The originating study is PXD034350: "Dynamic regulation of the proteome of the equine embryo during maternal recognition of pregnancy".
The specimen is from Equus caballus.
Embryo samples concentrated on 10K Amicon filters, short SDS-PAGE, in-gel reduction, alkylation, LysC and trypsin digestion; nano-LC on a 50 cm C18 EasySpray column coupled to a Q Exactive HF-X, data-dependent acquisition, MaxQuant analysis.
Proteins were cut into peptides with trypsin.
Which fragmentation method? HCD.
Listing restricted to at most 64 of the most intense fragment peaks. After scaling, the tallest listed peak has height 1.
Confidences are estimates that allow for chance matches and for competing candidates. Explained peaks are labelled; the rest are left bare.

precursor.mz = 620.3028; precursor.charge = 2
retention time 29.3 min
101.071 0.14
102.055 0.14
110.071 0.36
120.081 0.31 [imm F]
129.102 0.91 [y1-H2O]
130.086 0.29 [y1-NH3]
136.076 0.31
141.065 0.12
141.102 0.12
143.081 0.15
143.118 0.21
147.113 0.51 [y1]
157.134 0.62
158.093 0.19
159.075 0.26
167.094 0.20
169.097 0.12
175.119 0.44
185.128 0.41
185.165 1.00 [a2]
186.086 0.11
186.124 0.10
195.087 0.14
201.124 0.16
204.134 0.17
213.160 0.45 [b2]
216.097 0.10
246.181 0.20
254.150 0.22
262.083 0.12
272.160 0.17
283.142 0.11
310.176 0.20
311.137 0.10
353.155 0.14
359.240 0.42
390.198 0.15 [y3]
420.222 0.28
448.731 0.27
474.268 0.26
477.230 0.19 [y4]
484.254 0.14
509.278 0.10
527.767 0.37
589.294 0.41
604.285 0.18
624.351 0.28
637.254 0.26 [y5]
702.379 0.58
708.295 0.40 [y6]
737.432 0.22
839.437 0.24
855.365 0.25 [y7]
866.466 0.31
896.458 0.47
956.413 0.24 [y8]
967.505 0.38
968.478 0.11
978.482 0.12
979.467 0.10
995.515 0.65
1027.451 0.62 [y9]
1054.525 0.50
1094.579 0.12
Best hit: VIATFAC[Carbamidomethyl]SGE[Carbamidomethyl]K
Posterior probability: 75%
Measured neutral mass: 1238.591 Da